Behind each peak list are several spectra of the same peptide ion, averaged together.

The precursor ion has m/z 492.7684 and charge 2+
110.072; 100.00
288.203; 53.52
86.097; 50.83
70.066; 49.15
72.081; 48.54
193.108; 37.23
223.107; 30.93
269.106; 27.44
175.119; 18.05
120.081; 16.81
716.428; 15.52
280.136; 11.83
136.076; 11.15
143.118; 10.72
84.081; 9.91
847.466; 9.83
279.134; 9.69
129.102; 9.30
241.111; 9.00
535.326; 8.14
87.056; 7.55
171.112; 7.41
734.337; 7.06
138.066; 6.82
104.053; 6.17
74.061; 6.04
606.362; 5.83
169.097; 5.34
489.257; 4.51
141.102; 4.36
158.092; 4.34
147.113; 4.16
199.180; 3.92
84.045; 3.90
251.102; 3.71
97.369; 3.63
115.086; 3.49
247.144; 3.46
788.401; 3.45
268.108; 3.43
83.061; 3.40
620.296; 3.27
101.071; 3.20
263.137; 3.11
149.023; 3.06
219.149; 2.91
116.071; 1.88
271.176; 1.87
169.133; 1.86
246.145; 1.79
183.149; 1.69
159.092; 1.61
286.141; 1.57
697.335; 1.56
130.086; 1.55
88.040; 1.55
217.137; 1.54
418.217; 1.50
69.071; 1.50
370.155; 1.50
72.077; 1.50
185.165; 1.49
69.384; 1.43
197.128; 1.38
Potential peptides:
1. HMTIVDLR (prob. 99%)
Order taken from the database: I4-D6
Peaks accounted for: 72.08 [imm. V], 74.06 [imm. T], 86.10 [imm. L/I], 88.04 [imm. D], 104.05 [imm. M], 110.07 [imm. H], 158.09 [y1-NH3], 175.12 [y1], 241.11 [a2], 269.11 [b2], 271.18 [y2-NH3], 288.20 [y2], 370.16 [b3], 697.34 [b6], 716.43 [y6], 847.47 [y7]

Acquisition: In terms of species, the sample is from Escherichia coli. The data were collected using HCD fragmentation.